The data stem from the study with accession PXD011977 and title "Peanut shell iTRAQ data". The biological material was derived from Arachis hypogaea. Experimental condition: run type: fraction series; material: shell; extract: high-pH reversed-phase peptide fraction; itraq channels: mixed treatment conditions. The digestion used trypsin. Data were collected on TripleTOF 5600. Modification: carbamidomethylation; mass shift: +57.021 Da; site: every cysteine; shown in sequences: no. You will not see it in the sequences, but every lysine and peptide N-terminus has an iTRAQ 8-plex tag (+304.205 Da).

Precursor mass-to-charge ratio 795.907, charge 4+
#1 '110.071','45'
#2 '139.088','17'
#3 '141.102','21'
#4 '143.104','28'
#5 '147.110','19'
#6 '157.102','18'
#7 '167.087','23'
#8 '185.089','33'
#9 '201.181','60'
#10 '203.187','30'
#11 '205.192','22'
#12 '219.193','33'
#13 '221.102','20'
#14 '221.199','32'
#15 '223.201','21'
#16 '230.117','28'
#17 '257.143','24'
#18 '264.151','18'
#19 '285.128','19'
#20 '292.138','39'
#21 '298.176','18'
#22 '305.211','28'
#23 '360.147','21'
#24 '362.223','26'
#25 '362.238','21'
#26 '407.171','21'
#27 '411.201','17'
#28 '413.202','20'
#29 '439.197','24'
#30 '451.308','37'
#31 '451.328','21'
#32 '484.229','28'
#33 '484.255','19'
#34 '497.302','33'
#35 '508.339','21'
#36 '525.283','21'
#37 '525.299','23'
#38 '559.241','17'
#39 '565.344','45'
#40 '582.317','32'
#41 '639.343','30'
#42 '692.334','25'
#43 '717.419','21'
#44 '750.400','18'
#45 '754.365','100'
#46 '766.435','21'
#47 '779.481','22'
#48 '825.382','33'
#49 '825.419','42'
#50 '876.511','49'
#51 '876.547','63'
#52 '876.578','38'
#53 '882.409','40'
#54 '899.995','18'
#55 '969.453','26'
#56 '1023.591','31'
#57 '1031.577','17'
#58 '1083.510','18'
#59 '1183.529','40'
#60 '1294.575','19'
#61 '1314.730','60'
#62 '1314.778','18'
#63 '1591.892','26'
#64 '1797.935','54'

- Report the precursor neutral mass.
  That works out to 3179.599 Da: (m/z − 1.00728) × 4.

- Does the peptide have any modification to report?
  Yes, it has deamidation on N5.

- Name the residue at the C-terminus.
  K, that is, lysine.

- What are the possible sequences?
    GYGGN[Deamidated]AGSNTQAPSIADPGHFPTLGGK - high

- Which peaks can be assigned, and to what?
  * 754.37 = b5
* 876.55 = y6
* 1314.73 = y10
* 110.07 = imm. H
* 825.42 = b6
* 882.41 = b7
* 292.14 = int(PGH)
* 497.30 = a2
* 582.32 = b3
* 639.34 = b4
* 305.21 = cleaved tag
* 969.45 = b8
* 525.30 = b2
* 779.48 = y5
* 508.34 = y2
* 362.24 = b1
* 1294.58 = b11-H2O
* 298.18 = int(PSI)
* 1083.51 = b9

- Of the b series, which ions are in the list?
  b1, b2, b3, b4, b5, b6, b7, b8 and b9.

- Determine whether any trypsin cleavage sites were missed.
  Count: 0.

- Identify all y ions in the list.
  y2, y5, y6 and y10.

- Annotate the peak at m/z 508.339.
  m/z 508.339 = y2; the last 2 residues (GK), charge 1+.